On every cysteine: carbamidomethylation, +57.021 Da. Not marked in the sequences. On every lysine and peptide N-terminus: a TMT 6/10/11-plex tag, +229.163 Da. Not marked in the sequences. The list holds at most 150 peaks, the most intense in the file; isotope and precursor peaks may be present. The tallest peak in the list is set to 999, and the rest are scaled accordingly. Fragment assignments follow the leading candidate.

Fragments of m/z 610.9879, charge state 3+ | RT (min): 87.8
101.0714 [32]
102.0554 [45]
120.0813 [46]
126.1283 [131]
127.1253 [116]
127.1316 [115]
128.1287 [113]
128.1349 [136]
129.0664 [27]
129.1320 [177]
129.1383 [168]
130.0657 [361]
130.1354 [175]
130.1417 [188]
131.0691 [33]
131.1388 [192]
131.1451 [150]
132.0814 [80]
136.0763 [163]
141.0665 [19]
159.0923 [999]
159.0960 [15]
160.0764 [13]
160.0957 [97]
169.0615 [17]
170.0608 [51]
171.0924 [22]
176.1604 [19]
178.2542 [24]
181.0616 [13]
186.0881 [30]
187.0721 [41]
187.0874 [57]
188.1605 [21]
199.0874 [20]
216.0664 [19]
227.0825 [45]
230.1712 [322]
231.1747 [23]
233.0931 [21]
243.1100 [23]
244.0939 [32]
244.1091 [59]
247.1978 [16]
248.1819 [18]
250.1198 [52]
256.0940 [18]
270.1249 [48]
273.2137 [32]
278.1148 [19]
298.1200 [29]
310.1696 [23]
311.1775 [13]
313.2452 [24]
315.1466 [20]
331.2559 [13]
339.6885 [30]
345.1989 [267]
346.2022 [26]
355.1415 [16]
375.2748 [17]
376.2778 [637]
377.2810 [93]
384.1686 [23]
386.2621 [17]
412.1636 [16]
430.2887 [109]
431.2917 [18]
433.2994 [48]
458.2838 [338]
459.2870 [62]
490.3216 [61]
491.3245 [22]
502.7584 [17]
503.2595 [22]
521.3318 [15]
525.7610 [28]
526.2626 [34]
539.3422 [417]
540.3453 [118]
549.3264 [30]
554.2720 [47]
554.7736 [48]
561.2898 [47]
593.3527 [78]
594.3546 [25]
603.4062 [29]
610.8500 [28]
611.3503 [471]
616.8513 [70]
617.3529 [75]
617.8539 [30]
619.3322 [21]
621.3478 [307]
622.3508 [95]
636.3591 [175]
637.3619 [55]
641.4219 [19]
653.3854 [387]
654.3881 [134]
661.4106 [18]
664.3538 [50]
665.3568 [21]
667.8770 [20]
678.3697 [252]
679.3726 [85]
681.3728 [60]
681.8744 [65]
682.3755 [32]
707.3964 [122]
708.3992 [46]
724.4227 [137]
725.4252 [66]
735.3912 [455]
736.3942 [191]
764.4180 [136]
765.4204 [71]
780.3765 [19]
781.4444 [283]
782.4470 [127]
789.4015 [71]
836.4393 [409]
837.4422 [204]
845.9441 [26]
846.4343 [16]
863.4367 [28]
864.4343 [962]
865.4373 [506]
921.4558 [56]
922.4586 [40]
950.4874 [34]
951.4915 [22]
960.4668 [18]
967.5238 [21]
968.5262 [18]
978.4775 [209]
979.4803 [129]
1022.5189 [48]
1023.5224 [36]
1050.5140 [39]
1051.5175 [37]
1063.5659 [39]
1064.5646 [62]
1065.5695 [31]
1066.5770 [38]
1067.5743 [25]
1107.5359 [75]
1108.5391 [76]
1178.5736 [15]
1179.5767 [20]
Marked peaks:
376.2778 y1 +K
539.3422 y2 +Y
653.3854 y3 +N
724.4227 y4 +A
781.4444 y5 +G
967.5238 y6 +W
345.1989 b1 +D
458.2838 b2 +L
621.3478 b3 +Y
678.3697 b4 +G
735.3912 b5 +G
864.4343 b6 +E
1050.5140 b7 +W
1107.5359 b8 +G
1178.5736 b9 +A
521.3318 y2-18
636.3591 y3-17
707.3964 y4-17
764.4180 y5-17
430.2887 a2
593.3527 a3
836.4393 a6
1022.5189 a7
101.0714 internal GA-28
129.0664 internal GA
169.0615 internal GE-18
186.0881 internal AN
187.0721 internal GE
243.1100 internal GAN
244.0939 internal GGE
244.1091 internal WG
250.1198 internal NY-28
278.1148 internal NY
315.1466 internal WGA
102.0554 Imm-E
136.0763 Imm-Y
159.0923 Imm-W
230.1712 cleaved tag
126.1283 reporter
127.1253 reporter
127.1316 reporter
128.1287 reporter
128.1349 reporter
129.1320 reporter
129.1383 reporter
130.1354 reporter
130.1417 reporter
131.1388 reporter
131.1451 reporter
160.0957 Imm-W M+1
231.1747 cleaved tag M+1
346.2022 b1 M+1
377.2810 y1 M+1
431.2917 a2 M+1
459.2870 b2 M+1
540.3453 y2 M+1
594.3546 a3 M+1
622.3508 b3 M+1
637.3619 y3-17 M+1
654.3881 y3 M+1
679.3726 b4 M+1
708.3992 y4-17 M+1
725.4252 y4 M+1
736.3942 b5 M+1
765.4204 y5-17 M+1
782.4470 y5 M+1
837.4422 a6 M+1
865.4373 b6 M+1
968.5262 y6 M+1
1023.5224 a7 M+1
1051.5175 b7 M+1
1108.5391 b8 M+1
1179.5767 b9 M+1
Match: DLYGGEWGANYK (99%)
Modified residues: only the fixed ones | Chemical formula: C79[13C]8H125N17[15N]2O24 | Calculated monoisotopic mass: 1829.9354 Da | Error: +3.5 ppm | Share of listed intensity explained: 77% | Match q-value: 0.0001 | Observed mass: 1829.942 Da

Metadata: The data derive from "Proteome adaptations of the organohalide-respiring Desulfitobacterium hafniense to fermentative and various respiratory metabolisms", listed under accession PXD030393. Species: Desulfitobacterium hafniense DCB-2. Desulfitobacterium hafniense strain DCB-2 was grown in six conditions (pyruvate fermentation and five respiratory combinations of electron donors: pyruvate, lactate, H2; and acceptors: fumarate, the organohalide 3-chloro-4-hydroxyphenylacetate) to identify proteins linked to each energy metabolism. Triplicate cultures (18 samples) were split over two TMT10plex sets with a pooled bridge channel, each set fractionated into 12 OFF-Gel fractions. The sample: strain: DCB-2; material: cells; extract: OFF-Gel peptide fraction; fraction: 01. Proteins were proteolysed with trypsin. Precursors were fragmented using HCD; instrument: Orbitrap Fusion Lumos.